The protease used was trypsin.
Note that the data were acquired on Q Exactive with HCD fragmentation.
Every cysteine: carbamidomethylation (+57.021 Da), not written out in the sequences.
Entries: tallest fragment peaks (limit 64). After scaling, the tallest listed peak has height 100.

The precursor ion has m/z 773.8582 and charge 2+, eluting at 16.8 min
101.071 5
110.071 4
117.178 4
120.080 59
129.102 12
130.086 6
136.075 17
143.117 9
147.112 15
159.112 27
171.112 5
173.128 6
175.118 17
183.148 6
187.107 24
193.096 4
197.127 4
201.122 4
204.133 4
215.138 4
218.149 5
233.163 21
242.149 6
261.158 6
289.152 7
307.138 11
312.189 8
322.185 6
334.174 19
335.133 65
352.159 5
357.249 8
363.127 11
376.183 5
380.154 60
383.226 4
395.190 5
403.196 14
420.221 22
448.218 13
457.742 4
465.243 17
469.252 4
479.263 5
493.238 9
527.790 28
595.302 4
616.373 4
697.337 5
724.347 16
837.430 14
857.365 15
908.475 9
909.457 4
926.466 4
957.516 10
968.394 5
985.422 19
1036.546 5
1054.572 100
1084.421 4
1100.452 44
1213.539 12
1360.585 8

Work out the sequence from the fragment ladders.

The precursor m/z of 773.8582 at charge 2+ translates to a neutral mass of 1545.702 Da.

Series: y; read from: C-terminus; start: water plus a proton (19.018):
y1 175.118: +156.100 = R
y2 322.185: +147.067 = F
y3 469.252: +147.067 = F
y5 697.337: +228.085 = a gap that could be M + P, or N + N
y6 857.365: +160.028 = C(+57.02)
y7 985.422: +128.057 = Q
y8 1100.452: +115.030 = D
y9 1213.539: +113.087 = L/I
MH+ exceeds the last y ion by 333.17, corresponding to an unassigned stretch

b series, read from the N-terminus, beginning at a proton (1.007):
b2 187.107: +186.100 = a gap that could be S + V
b3 334.174: +147.067 = F

Sequence with mass gaps: [gap 186.100]FLDQC[gap 228.085]FFR. I and L are not distinguished.

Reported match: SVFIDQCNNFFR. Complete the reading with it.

The gap of 186.100 is SV, calculated 186.100.
The gap of 228.085 is NN, calculated 228.086.
Total: 1545.703 Da calculated, 1545.702 Da from the precursor.

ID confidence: 0.99
Matched peaks: 101.07 -> imm. Q; 120.08 -> imm. F; 159.11 -> a2; 175.12 -> y1; 187.11 -> b2; 322.19 -> y2; 334.17 -> b3; 376.18 -> FID internal; 469.25 -> y3; 697.34 -> y5; 857.37 -> y6; 968.39 -> y7-NH3; 985.42 -> y7; 1100.45 -> y8; 1213.54 -> y9